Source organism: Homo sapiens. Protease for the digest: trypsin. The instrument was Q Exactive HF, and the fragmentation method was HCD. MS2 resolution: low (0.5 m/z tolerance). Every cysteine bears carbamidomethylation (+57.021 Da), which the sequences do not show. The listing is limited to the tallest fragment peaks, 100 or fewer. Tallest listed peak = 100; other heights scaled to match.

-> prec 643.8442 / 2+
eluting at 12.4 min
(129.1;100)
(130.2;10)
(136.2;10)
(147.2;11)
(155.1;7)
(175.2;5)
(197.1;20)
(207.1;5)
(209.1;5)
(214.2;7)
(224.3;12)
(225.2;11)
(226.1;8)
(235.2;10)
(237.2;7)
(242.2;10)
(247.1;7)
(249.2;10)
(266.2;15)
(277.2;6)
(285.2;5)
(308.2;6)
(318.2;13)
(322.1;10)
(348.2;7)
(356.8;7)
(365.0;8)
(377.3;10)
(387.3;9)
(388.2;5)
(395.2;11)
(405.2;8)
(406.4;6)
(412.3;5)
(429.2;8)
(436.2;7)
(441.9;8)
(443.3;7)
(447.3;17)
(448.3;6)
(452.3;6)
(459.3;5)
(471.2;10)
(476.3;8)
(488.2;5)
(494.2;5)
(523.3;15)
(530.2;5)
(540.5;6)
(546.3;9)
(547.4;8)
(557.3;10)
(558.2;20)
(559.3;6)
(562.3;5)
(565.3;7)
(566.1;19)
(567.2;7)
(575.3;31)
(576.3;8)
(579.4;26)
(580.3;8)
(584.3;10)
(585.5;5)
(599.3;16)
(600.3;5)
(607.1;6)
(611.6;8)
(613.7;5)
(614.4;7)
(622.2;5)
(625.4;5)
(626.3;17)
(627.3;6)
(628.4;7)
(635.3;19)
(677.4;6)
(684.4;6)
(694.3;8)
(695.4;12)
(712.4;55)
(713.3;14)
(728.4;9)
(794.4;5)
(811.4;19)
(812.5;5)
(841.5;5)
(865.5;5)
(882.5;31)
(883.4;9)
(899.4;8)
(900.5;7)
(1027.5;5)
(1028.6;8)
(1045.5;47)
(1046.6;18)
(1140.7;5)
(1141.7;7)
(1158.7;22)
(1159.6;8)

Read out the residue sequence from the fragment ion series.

With m/z 643.8442 and charge 2+, the precursor has a neutral mass of 1285.674 Da.

Starting from water plus a proton (19.018), the y series reads from the C-terminus:
y1 147.2: +128.2 = K/Q
y3 318.2: +171.0 = a gap (could be G + N, in either order)
y4 447.3: +129.1 = E
y5 575.3: +128.0 = K/Q
y6 712.4: +137.1 = H
y7 811.4: +99.0 = V
y8 882.5: +71.1 = A
y9 1045.5: +163.0 = Y
y10 1158.7: +113.2 = L/I
MH+ - last y ion: 128.0 = K/Q

Beginning at a proton (1.007), read the b ions from the N-terminus:
b2 242.2: +241.2 = a gap (could be K/Q + L/I, in either order)
b3 405.2: +163.0 = Y
b4 476.3: +71.1 = A

What the steps support is (K/Q)LYAVH(K/Q)E[171.0](K/Q); they leave the rest open. Leu and Ile weigh the same, so both are written L.

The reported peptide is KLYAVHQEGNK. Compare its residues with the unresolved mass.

- GN: calculated 171.064, observed 171.0
Its calculated mass is 1285.678 Da, and the precursor gives 1285.674.

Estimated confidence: confident, 99%
Fragment ions: {"129.1": "y1-H2O", "136.2": "immonium Y", "147.2": "y1", "214.2": "a2", "224.3": "b2-H2O", "242.2": "b2", "318.2": "y3", "377.3": "a3", "387.3": "b3-H2O", "405.2": "b3", "429.2": "y4-H2O", "447.3": "y4", "459.3": "b4-NH3", "476.3": "b4", "523.3": "y9^2+", "575.3": "y5", "576.3": "y5 13C", "684.4": "a6", "695.4": "b6-NH3", "712.4": "y6", "713.3": "y6 13C", "794.4": "y7-NH3", "811.4": "y7", "882.5": "y8", "883.4": "y8 13C", "1027.5": "y9-H2O", "1045.5": "y9", "1046.6": "y9 13C", "1158.7": "y10", "1159.6": "y10 13C"}